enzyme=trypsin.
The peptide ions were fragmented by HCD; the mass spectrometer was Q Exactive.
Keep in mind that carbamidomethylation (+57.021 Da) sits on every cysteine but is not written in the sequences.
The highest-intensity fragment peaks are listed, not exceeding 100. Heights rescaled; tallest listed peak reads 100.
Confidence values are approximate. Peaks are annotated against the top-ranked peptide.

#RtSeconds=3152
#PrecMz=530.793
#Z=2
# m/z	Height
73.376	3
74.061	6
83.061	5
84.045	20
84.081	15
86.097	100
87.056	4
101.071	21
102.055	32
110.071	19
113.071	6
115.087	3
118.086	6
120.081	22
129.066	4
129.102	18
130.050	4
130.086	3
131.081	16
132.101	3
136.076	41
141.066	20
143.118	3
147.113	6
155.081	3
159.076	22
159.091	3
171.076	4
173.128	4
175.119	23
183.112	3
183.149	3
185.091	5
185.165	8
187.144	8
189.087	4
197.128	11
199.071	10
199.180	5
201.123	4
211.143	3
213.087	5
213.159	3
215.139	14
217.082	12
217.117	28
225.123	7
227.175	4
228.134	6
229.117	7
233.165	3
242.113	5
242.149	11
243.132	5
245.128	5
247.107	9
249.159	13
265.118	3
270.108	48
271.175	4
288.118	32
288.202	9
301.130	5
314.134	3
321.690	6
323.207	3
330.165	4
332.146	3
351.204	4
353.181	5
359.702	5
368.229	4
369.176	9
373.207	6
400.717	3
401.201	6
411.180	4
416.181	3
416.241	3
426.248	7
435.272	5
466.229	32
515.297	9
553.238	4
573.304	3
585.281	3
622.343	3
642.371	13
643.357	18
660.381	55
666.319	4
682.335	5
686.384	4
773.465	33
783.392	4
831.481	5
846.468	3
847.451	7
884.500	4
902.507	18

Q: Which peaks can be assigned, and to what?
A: 175.12 is y1 +R | 288.20 is y2 +L | 435.27 is y3 +F | 660.38 is y5 +QP | 773.47 is y6 +I | 902.51 is y7 +E | 159.08 is b2 +AS | 288.12 is b3 +E | 401.20 is b4 +I | 271.18 is y2-NH3 | 515.30 is y4-NH3 | 643.36 is y5-NH3 | 884.50 is y7-H2O | 141.07 is b2-H2O | 270.11 is b3-H2O | 131.08 is a2 | 373.21 is a4 | 189.09 is int SE-CO | 199.07 is int SE-H2O | 215.14 is int EI-CO | 217.08 is int SE | 225.12 is int EI-H2O | 242.15 is int IQ | 243.13 is int EI | 245.13 is int PF | 330.17 is int SEI | 84.05 is E-H2O immonium | 86.10 is L/I immonium | 101.07 is Q immonium | 102.06 is E immonium | 120.08 is F immonium

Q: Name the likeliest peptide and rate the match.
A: ASEIQPFLR
Est. probability: 0.99

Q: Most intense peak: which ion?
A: The ion at m/z 86.097 is L/I immonium, corresponding to the immonium ion of leucine or isoleucine.

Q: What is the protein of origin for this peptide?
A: Desmoplakin (DSP, P15924), residues 2005 to 2013.